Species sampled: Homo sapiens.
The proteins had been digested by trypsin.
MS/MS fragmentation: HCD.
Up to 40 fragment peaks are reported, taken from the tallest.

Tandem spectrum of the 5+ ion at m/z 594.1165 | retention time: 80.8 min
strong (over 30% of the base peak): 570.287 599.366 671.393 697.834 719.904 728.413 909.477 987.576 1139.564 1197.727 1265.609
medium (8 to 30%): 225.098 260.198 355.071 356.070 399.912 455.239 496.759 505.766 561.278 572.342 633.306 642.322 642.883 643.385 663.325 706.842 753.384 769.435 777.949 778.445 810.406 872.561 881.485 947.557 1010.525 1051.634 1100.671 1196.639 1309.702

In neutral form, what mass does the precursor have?
With 1.00728 as the proton mass, (m/z − 1.00728) × 5 = 2965.546 Da.

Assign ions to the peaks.
ion	m/z
y(2) +LK	260.198
y(7)	872.561
y(8) +D	987.576
y(9) +I	1100.671
y(10) +P	1197.727
y(10)^2	599.366
y(10)^3	399.912
y(11)^2 +S	642.883
y(12)^2 +G	671.393
y(13)^2 +N	728.413
y(14)^2 +V	777.949
b(2) +SH	225.098
b(6)	753.384
b(7) +G	810.406
b(8) +V	909.477
b(8)^2	455.239
b(9) +T	1010.525
b(9)^2	505.766
b(10) +E	1139.564
b(10)^2	570.287
b(11)^2 +W	663.325
b(12)^2 +S	706.842
y(13)-17^2	719.904
y(14)-17^2	769.435
b(9)-18^2	496.759
b(10)-18^2	561.278
b(12)-18^2	697.834
a(8)	881.485
y(11)^2 13C	643.385
y(14)^2 13C	778.445

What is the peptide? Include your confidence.
SHLRQMGVTEWSVNGSPIDTLREILK (prob. 99%)

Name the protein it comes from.
Protein Wiz (WIZ, O95785), residues 1248 to 1273.

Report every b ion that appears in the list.
b2, b6, b7, b8, b9, b10, b11 and b12.

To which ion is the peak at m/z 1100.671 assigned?
mz=1100.671; ion=y(9); description=the last 9 residues (IDTLREILK), charge 1+